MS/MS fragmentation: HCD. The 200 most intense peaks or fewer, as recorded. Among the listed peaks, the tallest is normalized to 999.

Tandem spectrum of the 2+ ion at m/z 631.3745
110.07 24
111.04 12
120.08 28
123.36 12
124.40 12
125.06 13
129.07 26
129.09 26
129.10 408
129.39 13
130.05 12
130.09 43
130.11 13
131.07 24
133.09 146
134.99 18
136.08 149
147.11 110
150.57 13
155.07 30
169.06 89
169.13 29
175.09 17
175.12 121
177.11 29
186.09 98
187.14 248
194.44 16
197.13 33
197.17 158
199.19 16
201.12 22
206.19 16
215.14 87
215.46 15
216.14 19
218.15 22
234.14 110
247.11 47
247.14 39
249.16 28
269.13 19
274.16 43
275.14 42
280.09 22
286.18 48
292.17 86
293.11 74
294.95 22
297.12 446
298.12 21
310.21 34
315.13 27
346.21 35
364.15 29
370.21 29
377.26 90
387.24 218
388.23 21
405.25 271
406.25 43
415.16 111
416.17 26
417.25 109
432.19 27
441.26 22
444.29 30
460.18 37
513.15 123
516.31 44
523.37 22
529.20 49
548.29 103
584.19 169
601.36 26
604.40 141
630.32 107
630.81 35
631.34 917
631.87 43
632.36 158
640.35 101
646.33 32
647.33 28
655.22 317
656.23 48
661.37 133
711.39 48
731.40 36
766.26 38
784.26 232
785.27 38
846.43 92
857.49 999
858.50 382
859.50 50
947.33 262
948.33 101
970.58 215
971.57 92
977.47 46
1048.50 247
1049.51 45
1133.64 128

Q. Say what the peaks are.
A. y1-H2O+ 129.10; y1-NH3+ 130.09; imm(Y) 136.08; y1+ 147.11; y2-NH3+ 201.12; y2+ 218.15; b2-H2O+ 274.16; b2-NH3+ 275.14; b2+ 292.17; IPV internal 310.21; y3+ 346.21; a3+ 377.26; b3-H2O+ 387.24; b3-NH3+ 388.23; b3+ 405.25; b3+ isotope 406.25; y4+ 417.25; PVLM internal 441.26; y5+ 548.29; PVLMAQ internal 640.35; y6+ 661.37; y8+ 857.49; y8+ isotope 858.50; y8+ 2nd isotope 859.50; y9+ 970.58; y9+ isotope 971.57; y10+ 1133.64

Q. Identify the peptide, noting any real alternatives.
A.
  KYIPVLMAQAK 0.99

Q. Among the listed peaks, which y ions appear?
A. y1, y2, y3, y4, y5, y6, y8, y9 and y10.